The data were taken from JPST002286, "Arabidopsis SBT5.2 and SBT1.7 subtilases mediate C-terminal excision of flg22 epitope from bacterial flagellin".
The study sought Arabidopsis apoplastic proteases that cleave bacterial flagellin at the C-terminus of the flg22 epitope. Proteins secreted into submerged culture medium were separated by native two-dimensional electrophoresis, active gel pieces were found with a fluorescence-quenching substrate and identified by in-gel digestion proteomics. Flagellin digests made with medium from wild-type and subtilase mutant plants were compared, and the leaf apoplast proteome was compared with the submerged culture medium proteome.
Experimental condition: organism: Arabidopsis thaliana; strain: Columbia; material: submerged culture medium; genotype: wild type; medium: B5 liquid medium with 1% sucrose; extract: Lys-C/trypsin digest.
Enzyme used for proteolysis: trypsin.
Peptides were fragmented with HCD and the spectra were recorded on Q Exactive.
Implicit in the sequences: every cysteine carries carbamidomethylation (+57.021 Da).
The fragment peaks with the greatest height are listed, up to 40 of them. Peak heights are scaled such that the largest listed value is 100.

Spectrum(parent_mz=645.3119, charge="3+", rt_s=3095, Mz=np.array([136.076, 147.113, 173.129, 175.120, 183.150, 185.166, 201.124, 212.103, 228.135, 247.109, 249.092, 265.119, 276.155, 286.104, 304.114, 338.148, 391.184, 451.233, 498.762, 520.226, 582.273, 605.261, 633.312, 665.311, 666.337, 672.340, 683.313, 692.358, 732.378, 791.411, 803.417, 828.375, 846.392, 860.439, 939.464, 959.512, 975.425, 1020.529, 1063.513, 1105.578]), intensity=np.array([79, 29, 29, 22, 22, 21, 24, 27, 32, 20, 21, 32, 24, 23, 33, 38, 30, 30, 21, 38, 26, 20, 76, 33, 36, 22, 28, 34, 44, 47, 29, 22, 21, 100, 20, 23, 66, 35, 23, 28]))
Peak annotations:
- imm(Y), 136.076
- y1, 147.113
- internal-VGA, 228.135
- internal-TY-H2O, 247.109
- internal-TY, 265.119
- y2, 276.155
- b3, 338.148
- y3, 391.184
- b4, 451.233
- y4, 520.226
- b5, 582.273
- y5, 633.312
- b6-H2O, 665.311
- b6, 683.313
- y6, 732.378
- y7, 803.417
- b7-H2O, 828.375
- b7, 846.392
- y8, 860.439
- y9, 959.512
- b8, 975.425
Peptide: EAHIMTYEVGAVLEDEK
Match probability: 0.99
Mods: none | Elemental formula: C84H132N20O30S | Mass error: -0.0 ppm | Backbone bonds with an ion: 14 of 16 | Precursor neutral mass: 1932.914 Da